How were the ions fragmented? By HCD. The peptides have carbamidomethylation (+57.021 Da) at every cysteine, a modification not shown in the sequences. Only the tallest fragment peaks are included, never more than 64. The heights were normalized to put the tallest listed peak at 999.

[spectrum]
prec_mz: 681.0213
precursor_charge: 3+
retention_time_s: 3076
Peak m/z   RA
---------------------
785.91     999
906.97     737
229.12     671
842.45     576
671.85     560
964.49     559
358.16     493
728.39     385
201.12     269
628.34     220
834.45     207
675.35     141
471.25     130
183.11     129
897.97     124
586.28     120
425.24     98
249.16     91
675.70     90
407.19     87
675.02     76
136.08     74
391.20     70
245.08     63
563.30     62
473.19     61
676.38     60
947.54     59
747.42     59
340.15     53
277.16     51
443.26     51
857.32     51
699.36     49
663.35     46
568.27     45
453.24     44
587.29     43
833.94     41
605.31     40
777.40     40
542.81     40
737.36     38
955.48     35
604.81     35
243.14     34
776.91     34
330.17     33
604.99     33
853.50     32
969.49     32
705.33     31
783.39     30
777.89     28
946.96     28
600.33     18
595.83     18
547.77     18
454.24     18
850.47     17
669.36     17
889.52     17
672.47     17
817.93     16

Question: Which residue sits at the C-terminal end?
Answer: That is phenylalanine (F).

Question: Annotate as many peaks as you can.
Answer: 407.19 = y4, 563.30 = y5, 676.38 = y6, 747.42 = y7, 834.45 = y8, 947.54 = y9, 542.81 = y10 2+, 628.34 = y12 2+, 671.85 = y13 2+, 728.39 = y14 2+, 785.91 = y15 2+, 842.45 = y16 2+, 906.97 = y17 2+, 604.99 = y17 3+, 964.49 = y18 2+, 229.12 = b2, 358.16 = b3, 471.25 = b4, 586.28 = b5, 699.36 = b6, 547.77 = b10 2+, 817.93 = b15 2+, 776.91 = y15-H2O 2+, 777.40 = y15-NH3 2+, 833.94 = y16-NH3 2+, 897.97 = y17-H2O 2+, 955.48 = y18-H2O 2+, 340.15 = b3-H2O, 453.24 = b4-H2O, 568.27 = b5-H2O, 201.12 = a2, 330.17 = a3, 443.26 = a4, 675.02 = parent-H2O 3+, 243.14 = internal-EL, 245.08 = internal-DE, 473.19 = internal-DELD, 675.35 = parent-H2O 3+ isotope

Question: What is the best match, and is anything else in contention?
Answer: LDELDLSGNHLSAIRPGSF
Confidence in the match: confident, 99%